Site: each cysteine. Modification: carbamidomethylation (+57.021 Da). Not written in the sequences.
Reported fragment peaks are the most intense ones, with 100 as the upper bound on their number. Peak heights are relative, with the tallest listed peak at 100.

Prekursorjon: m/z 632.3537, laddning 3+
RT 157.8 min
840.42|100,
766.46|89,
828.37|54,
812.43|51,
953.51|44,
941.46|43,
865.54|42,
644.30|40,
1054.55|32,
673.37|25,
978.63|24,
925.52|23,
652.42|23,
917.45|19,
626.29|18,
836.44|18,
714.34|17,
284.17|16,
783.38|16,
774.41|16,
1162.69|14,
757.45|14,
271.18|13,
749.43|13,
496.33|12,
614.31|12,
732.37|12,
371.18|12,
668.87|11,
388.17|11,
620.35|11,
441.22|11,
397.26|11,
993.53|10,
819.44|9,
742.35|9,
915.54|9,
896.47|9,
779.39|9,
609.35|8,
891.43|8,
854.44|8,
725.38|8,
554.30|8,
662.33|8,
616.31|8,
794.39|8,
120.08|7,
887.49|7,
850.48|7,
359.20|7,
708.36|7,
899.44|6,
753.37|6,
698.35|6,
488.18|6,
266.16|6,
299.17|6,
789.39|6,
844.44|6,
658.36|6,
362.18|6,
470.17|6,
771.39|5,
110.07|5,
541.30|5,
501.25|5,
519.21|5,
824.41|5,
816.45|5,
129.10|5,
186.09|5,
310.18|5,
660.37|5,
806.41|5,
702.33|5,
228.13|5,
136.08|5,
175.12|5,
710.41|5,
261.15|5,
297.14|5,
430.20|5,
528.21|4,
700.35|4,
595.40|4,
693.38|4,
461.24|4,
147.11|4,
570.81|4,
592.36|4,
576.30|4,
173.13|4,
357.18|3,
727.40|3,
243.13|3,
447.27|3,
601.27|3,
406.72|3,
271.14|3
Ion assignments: 147.11 y1 +K; 284.17 y2 +H; 397.26 y3 +L; 496.33 y4 +V; 595.40 y5 +V; 652.42 y6 +G; 766.46 y7 +N; 865.54 y8 +V; 978.63 y9 +L; 186.09 b3 +AGG; 299.17 b4 +L; 541.30 b6 +LE; 917.45 b9 +QTM[+15.9949]; 129.10 y1-18; 266.16 y2-18; 749.43 y7-17; 668.87 y12-18^2; 753.37 b8-17; 899.44 b9-18; 271.18 a4; 228.13 internal GGL; 271.14 internal VNG; 362.18 internal TM[+15.9949]L; 461.24 internal TM[+15.9949]LV; 110.07 H immonium
Leading candidate: AGGLLEQTM[+15.9949]LVNGVVLHK
Reliability: firm, 99%
Calculated mass: 1894.0346 Da
Precursor mass error: +2.5 ppm
Matched intensity: 28%
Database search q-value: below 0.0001
Apparently also in the isolation window: VDREGSPVLLNCLMYK/3 at m/z 631.99, with 310.18 y2; 441.22 y3; 554.30 y4; 644.30 b6; 714.34 y5; 828.37 y6; 840.42 b8; 941.46 y7; 953.51 b9; 1054.55 y8

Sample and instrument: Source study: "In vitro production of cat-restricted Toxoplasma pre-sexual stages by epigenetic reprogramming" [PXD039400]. The study's record names Homo sapiens and Toxoplasma gondii RH. Experimental condition: strain: RH AP2XII-1 mAID / AP2XI-2 mAID; material: infected human foreskin fibroblast cells; genotype: AP2XII-1 and AP2XI-2 conditional double knockdown (auxin-inducible degron); treatment: indole-3-acetic acid (AP2 depletion); time: 48 h; medium: DMEM with 10% fetal bovine serum. Enzyme: trypsin. Acquisition instrument: Q Exactive HF.